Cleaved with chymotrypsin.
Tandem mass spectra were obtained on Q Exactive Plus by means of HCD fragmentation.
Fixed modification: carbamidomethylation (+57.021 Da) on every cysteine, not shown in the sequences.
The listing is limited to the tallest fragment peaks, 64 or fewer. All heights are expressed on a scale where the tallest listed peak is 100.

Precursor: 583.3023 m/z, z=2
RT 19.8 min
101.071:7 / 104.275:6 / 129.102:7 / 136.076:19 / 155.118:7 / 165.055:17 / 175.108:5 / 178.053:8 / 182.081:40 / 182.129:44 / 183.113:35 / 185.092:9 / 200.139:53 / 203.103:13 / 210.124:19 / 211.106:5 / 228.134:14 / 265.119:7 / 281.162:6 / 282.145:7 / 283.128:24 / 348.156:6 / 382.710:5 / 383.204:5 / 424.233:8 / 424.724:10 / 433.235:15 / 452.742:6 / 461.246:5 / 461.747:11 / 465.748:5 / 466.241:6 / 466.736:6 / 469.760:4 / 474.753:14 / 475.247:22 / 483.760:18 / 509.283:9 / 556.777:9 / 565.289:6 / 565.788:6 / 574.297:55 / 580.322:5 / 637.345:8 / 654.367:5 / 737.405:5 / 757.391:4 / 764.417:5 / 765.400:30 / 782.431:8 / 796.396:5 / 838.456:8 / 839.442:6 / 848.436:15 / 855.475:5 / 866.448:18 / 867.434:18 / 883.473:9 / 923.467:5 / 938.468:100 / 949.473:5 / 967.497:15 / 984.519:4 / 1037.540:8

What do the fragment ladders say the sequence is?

The neutral mass is 1164.590 Da for the 2+ precursor at m/z 583.3023.

The y-ion series, read from the C-terminus, with a start of 19.018 (water plus a proton):
y1 182.081: +163.063 = Y
y2 283.128: +101.047 = T
y? 796.396: +513.268 = residues not identified by this step
y? 867.434: +71.038 = A
y? 938.468: +71.034 = A
y? 1037.540: +99.072 = V
Step from the final y ion to the whole peptide (MH+): 128.06 = Q

b series, N-terminal residue first, counted from a proton (1.007):
b2 228.134: +227.127 = a mass that would fit A + R, or L/I + N, or Q + V
b? 654.367: +426.233 = residues not identified by this step
b? 782.431: +128.064 = Q
b? 883.473: +101.042 = T
b? 984.519: +101.046 = T
How far from the last b ion to MH+ minus water? 163.07 = Y

From b 654.367, y 796.396 and the neutral mass: 284.16 = a mass that would fit Q + R

These steps get as far as QVAA(284.16 Da)QTTY, leaving the gaps open.

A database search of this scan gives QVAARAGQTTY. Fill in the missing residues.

- RAG: calculated 284.160, observed 284.16
The peptide's calculated mass is 1164.589 Da.

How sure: 99%
Annotated peaks:
a1: 101.071
immonium Y: 136.076
internal TT-CO: 175.108
y1: 182.081
internal TT-H2O: 185.092
a2: 200.139
internal TT: 203.103
b2-H2O: 210.124
b2-NH3: 211.106
b2: 228.134
y2-H2O: 265.119
b3-H2O: 281.162
b3-NH3: 282.145
y2: 283.128
b8-H2O²⁺: 382.710
b8-NH3²⁺: 383.204
b9-H2O²⁺: 433.235
b10-H2O²⁺: 483.760
b5-NH3: 509.283
p-H2O²⁺: 574.297
b6-NH3: 580.322
b7-NH3: 637.345
b7: 654.367
b8-H2O: 764.417
b8-NH3: 765.400
b8: 782.431
y7: 796.396
a9: 855.475
b9-NH3: 866.448
y8: 867.434
b9: 883.473
y9: 938.468
b10-NH3: 967.497
b10: 984.519
y10: 1037.540